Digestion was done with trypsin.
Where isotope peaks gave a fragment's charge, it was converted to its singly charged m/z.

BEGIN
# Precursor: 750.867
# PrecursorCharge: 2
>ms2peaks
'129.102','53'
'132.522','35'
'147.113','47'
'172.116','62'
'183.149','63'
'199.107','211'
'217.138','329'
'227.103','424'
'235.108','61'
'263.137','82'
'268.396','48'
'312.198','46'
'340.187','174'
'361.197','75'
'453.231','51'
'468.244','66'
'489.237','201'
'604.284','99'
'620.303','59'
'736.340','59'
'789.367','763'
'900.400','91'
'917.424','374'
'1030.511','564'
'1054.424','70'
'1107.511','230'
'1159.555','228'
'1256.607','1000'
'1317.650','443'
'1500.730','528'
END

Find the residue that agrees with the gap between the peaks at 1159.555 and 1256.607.
The interval measures 97.052 and matches proline (P), residue mass 97.053.

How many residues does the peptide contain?
The peptide is 12 residues long.

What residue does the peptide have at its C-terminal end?
Arginine, i.e. R.

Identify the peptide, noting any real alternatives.
#1 MLPELQGQNEWR - 99%

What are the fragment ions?
199.107 -> internal PE-CO; 217.138 -> a2; 227.103 -> internal PE; 340.187 -> internal LPE; 361.197 -> y2; 468.244 -> internal PELQ; 604.284 -> y4; 789.367 -> y6; 900.400 -> y7-NH3; 917.424 -> y7; 1030.511 -> y8; 1159.555 -> y9; 1256.607 -> y10; 1500.730 -> p